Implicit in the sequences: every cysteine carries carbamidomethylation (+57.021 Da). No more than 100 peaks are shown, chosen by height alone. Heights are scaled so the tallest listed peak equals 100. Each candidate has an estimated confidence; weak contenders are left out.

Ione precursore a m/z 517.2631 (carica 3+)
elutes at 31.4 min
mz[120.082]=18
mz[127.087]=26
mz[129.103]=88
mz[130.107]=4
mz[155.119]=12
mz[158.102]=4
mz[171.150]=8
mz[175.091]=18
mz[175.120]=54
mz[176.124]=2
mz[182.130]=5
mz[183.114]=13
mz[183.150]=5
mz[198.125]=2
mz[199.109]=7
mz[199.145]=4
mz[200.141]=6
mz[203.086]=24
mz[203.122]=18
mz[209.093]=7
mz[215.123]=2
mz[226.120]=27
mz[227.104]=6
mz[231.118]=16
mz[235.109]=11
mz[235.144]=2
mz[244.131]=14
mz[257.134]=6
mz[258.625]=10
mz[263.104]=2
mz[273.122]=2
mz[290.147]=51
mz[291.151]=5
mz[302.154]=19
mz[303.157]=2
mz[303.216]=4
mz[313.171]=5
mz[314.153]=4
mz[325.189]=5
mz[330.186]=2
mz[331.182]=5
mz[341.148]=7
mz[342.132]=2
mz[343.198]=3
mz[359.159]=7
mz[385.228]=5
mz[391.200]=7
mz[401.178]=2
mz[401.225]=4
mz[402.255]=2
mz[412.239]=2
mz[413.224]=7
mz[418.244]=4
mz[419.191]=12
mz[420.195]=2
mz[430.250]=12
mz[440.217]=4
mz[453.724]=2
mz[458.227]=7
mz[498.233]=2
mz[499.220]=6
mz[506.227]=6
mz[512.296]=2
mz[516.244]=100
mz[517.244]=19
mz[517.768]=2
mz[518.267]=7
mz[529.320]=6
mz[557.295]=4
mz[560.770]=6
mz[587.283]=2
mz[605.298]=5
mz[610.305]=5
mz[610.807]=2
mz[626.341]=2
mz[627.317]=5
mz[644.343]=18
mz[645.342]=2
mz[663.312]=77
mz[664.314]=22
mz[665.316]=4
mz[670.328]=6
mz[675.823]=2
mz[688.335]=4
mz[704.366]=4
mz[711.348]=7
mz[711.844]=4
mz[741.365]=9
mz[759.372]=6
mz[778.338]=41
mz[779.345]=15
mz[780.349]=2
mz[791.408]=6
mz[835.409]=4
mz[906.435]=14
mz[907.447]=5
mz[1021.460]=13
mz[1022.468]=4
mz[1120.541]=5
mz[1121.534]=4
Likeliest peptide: KAMVVDKDFPEDR
How sure: confident, 99%
Modifications: none
Mass error: +4.4 ppm
Residues whose order the peaks leave open: none
Fragment annotation:
* 120.082 = Imm-F
* 171.150 = internal VV-28
* 175.091 = internal AM-28
* 175.120 = y1
* 176.124 = y1 13C
* 182.130 = b2-18
* 183.114 = b2-17
* 199.109 = internal PE-28
* 199.145 = internal VV
* 200.141 = b2
* 203.086 = internal AM
* 203.122 = internal MV-28
* 209.093 = internal PE-18
* 227.104 = internal PE
* 231.118 = internal MV
* 235.109 = internal DF-28
* 244.131 = internal DK
* 258.625 = y4^2
* 263.104 = internal DF
* 273.122 = y2-17
* 290.147 = y2
* 291.151 = y2 13C
* 302.154 = internal AMV
* 303.157 = internal AMV 13C
* 313.171 = b3-18
* 314.153 = b3-17
* 330.186 = internal MVV
* 331.182 = b3
* 342.132 = internal PED
* 343.198 = internal VDK
* 359.159 = internal DKD
* 391.200 = internal KDF
* 401.178 = y3-18
* 401.225 = internal AMVV
* 402.255 = a4
* 412.239 = b4-18
* 413.224 = b4-17
* 419.191 = y3
* 420.195 = y3 13C
* 430.250 = b4
* 453.724 = y7^2
* 458.227 = internal VDKD
* 498.233 = y4-18
* 499.220 = y4-17
* 506.227 = internal DKDF
* 512.296 = b5-17
* 529.320 = b5
* 557.295 = b10-18^2
* 560.770 = y9^2
* 610.305 = y10^2
* 610.807 = y10^2 13C
* 626.341 = b6-18
* 627.317 = b6-17
* 644.343 = b6
* 645.342 = b6 13C
* 663.312 = y5
* 664.314 = y5 13C
* 665.316 = y5 13C2
* 675.823 = y11^2
* 688.335 = b12^2
* 711.348 = y12^2
* 711.844 = y12^2 13C
* 778.338 = y6
* 779.345 = y6 13C
* 780.349 = y6 13C2
* 906.435 = y7
* 1021.460 = y8
* 1022.468 = y8 13C
* 1120.541 = y9

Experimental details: The sample was sourced from Homo sapiens. The data were collected using HCD fragmentation.